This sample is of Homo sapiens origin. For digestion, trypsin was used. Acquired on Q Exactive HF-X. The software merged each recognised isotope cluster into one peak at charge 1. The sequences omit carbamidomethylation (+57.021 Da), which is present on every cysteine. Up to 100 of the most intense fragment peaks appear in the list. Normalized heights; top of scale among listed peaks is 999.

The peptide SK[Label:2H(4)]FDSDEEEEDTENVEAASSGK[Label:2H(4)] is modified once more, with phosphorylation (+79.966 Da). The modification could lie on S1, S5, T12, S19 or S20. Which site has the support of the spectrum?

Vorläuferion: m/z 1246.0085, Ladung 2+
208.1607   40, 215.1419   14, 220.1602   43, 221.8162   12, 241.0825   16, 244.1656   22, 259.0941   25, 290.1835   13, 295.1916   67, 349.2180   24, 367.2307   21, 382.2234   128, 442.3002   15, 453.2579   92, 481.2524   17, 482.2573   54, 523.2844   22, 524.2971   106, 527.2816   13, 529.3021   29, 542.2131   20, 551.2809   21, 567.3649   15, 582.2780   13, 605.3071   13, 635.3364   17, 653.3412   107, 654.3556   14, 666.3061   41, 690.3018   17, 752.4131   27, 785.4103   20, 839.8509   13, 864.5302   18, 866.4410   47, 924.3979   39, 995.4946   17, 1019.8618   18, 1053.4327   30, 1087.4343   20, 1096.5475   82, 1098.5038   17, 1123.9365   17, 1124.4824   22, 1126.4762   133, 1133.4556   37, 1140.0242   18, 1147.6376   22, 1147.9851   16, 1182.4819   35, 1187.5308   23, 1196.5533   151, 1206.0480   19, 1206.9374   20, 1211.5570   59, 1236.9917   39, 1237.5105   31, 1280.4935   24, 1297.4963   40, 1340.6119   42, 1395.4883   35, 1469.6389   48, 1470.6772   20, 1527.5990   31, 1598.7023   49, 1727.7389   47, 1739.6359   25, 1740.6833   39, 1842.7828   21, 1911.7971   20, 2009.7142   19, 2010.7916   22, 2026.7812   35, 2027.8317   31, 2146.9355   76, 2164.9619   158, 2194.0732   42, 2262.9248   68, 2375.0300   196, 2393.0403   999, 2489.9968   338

Supporting ion data: b2 at 220.1602, b3 at 367.2307 and b4 at 482.2573. Fit: S5, not S1. With the modification on S5 there is a fit to y11 at 1096.5475, y12 at 1211.5570 and y15 at 1598.7023; with it on T12 there is not. S5 accounts for y4 at 382.2234, y6 at 524.2971 and y7 at 653.3412, which S19 cannot do. The site turns out to be S5: SK[Label:2H(4)]FDS[Phospho]DEEEEDTENVEAASSGK[Label:2H(4)].

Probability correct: 0.99
Labelled peaks: 208.1607 = y2, 220.1602 = b2, 295.1916 = y3, 349.2180 = b3-H2O, 367.2307 = b3, 382.2234 = y4, 453.2579 = y5, 482.2573 = b4, 524.2971 = y6, 551.2809 = b5-H3PO4, 635.3364 = y7-H2O, 653.3412 = y7, 666.3061 = b6-H3PO4, 752.4131 = y8, 866.4410 = y9, 924.3979 = b8-H3PO4, 995.4946 = y10, 1053.4327 = b9-H3PO4, 1087.4343 = y20-H3PO4^2, 1096.5475 = y11, 1182.4819 = b10-H3PO4, 1211.5570 = y12, 1236.9917 = precursor-H2O^2, 1237.5105 = precursor-NH3^2, 1297.4963 = b11-H3PO4, 1340.6119 = y13, 1395.4883 = b11, 1469.6389 = y14, 1527.5990 = b13-H3PO4, 1598.7023 = y15, 1727.7389 = y16, 1739.6359 = b14, 1740.6833 = b15-H3PO4, 1842.7828 = y17, 1911.7971 = y18-H3PO4, 2026.7812 = y19-H3PO4